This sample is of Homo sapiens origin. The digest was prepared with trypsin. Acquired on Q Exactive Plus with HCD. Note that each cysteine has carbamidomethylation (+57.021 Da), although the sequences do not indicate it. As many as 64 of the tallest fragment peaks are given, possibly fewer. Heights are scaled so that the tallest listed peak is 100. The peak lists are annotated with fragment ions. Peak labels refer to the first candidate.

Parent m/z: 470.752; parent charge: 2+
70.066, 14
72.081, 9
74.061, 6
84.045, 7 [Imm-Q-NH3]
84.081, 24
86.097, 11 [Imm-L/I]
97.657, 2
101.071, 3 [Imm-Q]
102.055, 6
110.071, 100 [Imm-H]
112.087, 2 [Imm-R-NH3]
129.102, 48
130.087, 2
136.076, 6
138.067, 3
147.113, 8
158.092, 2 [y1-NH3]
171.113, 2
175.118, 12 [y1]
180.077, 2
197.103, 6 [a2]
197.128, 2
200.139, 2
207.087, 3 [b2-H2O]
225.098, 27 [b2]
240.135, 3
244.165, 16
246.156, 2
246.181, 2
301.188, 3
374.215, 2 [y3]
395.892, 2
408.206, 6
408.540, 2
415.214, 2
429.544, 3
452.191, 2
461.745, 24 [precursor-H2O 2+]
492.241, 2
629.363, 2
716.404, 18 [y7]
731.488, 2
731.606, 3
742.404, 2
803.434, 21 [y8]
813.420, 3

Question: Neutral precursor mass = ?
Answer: Taking the proton mass 1.00728 off the m/z and then multiplying by 2 gives 939.489 Da.

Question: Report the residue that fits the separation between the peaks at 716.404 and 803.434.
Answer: The match is serine (S): gap 87.030, residue mass 87.032.

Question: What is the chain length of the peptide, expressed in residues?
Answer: Its length is 9 residues.

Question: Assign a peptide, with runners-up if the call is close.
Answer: HSSAALAQR 99%

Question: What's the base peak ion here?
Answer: m/z 110.071, ion Imm-H, the immonium ion of histidine.